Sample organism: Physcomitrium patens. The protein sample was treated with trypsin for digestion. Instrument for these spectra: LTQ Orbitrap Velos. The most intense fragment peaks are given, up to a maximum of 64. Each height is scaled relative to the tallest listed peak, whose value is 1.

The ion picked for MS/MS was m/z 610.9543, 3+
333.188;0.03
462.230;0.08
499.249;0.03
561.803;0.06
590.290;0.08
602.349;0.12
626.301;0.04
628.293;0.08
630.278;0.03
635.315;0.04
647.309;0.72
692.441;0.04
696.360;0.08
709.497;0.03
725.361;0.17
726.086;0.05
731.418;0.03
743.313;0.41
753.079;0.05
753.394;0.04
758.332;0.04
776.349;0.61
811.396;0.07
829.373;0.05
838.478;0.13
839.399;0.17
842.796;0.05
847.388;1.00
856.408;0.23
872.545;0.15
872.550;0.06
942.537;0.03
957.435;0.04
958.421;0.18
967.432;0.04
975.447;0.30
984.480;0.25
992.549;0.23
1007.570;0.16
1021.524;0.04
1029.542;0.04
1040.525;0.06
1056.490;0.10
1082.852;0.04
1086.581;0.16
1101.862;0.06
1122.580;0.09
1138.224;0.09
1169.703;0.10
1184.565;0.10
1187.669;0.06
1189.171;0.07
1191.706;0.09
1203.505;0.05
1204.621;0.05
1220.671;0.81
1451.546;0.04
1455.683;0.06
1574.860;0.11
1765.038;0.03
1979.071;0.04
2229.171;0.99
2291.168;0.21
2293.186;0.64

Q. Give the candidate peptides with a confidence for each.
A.
* VGDNLEDIQAEGQESAR: secure

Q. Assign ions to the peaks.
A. 333.19: y3 | 462.23: y4 | 499.25: b5 | 590.29: y5 | 628.29: b6 | 630.28: y6-NH3 | 647.31: y6 | 743.31: b7 | 758.33: y7-H2O | 776.35: y7 | 829.37: y8-H2O | 847.39: y8 | 856.41: b8 | 957.44: y9-H2O | 958.42: y9-NH3 | 967.43: b9-NH3 | 975.45: y9

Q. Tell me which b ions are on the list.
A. b5, b6, b7 and b8.